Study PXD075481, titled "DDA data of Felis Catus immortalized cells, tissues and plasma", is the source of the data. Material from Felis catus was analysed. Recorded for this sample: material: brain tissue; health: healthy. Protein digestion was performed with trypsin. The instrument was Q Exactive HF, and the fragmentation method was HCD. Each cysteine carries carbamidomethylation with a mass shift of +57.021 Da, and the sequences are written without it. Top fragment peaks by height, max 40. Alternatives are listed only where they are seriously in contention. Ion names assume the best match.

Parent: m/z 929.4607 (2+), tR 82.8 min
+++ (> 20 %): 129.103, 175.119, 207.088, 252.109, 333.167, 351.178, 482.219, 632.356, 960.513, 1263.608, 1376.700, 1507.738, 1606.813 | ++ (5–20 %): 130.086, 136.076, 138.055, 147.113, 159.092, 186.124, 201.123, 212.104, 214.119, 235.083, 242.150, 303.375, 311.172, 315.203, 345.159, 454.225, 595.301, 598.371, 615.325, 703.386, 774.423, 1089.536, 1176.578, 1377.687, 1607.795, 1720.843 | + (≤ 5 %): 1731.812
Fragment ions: 175.119 (y1 +R) | 632.356 (y5) | 703.386 (y6 +A) | 774.423 (y7 +A) | 960.513 (y8 +W) | 1089.536 (y9 +E) | 1176.578 (y10 +S) | 1263.608 (y11 +S) | 1376.700 (y12 +I) | 1507.738 (y13 +M) | 1606.813 (y14 +V) | 1720.843 (y15 +N) | 252.109 (b2 +HN) | 351.178 (b3 +V) | 482.219 (b4 +M) | 595.301 (b5 +I) | 615.325 (y5-NH3) | 235.083 (b2-NH3) | 333.167 (b3-H2O) | 454.225 (a4) | 186.124 (int(NV-CO)) | 201.123 (int(IS)) | 212.104 (int(PN)) | 214.119 (int(NV)) | 311.172 (int(PNV)) | 345.159 (int(NVM)) | 159.092 (Imm-W)
First choice: HNVMISSEWAAPNVFR, very strong, 99%
Intensity explained: 81%
Cleavages seen: 12 of 15
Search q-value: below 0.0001
Taxon: Felis catus
Precursor neutral mass: 1856.907 Da